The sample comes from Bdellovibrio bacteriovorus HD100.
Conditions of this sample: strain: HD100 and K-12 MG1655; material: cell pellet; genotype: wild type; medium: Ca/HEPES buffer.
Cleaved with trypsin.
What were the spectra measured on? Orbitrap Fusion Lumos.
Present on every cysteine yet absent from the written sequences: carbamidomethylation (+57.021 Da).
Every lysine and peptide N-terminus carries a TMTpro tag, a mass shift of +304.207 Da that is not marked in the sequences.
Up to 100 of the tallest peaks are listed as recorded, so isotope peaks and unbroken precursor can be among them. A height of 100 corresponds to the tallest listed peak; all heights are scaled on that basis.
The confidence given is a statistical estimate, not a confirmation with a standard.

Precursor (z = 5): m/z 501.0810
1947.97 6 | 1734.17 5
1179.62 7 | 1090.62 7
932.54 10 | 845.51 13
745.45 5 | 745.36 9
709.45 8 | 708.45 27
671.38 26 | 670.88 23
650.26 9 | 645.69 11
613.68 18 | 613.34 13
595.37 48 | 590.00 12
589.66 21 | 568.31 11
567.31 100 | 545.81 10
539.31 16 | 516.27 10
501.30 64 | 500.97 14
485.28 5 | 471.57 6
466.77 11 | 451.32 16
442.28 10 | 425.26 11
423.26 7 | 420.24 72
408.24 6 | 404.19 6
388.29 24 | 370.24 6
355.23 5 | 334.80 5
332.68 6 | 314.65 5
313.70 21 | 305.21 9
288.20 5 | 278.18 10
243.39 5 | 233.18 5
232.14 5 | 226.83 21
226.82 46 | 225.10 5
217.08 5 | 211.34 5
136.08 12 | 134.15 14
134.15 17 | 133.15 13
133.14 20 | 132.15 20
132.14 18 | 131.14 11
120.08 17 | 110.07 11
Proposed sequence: DFPADEKGTSHLGLHLR
Probability correct: 0.99
Modifications: only the fixed ones | Molecular formula: C99[13C]14H179N27[15N]4O32 | Calculated mass: 2500.3684 Da | Mass error: +0.1 ppm | Bond coverage: 11 of 16 | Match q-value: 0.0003 | Protein: Deoxyribodipyrimidine photolyase-class I (phr, Q6ML17) | Protein's organism: Bdellovibrio bacteriovorus | Precursor neutral mass: 2500.369 Da
Explained peaks:
imm. H: 110.07
imm. F: 120.08
reporter: 131.14
reporter: 132.14
reporter: 132.15
reporter: 133.14
reporter: 133.15
reporter: 134.15
reporter: 134.15
internal SH: 225.10
y2: 288.20
whole tag: 305.21
y3-NH3: 408.24
b1: 420.24
y7++: 423.26
y3: 425.26
y8++: 466.77
a2: 539.31
y10++: 545.81
b2: 567.31
b2 13C: 568.31
y13+++: 589.66
y13+++ 13C: 590.00
y5: 595.37
y14+++: 613.34
y14+++ 13C: 613.68
y15+++: 645.69
y6: 708.45
y6 13C: 709.45
y7: 845.51
y8: 932.54
y10: 1090.62